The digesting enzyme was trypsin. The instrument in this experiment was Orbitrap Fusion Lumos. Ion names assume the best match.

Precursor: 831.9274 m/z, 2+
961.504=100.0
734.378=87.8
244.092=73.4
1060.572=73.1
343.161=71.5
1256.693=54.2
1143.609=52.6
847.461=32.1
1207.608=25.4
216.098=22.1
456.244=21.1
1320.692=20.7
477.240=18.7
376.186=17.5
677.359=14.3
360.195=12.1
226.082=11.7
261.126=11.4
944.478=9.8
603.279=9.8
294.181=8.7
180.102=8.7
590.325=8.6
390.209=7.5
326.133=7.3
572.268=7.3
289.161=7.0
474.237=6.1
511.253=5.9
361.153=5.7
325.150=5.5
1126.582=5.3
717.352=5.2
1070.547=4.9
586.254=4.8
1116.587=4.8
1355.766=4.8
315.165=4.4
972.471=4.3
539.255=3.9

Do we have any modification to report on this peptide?
Yes, namely oxidation on M5.

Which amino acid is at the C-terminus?
R, that is, arginine.

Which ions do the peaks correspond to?
y3 (289.161); y4 (390.209); y5 (477.240); y6 (590.325); y7 (677.359); y8 (734.378); y9 (847.461); y10 (961.504); y11 (1060.572); y12 (1207.608); y13 (1320.692); b2 (244.092); b3 (343.161); b4 (456.244); b5 (603.279); y8-NH3 (717.352); y10-NH3 (944.478); y12-CH4SO (1143.609); y13-CH4SO (1256.693); y14-CH4SO (1355.766); b2-H2O (226.082); b3-H2O (325.150); b3-NH3 (326.133); b5-NH3 (586.254); a2 (216.098); a3 (315.165); int LM(ox) (261.126); int VLM(ox) (360.195); int M(ox)VN (361.153); int LM(ox)VN (474.237)

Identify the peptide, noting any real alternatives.
NEVLM(ox)VNIGSLSTGGR
Posterior probability: 99%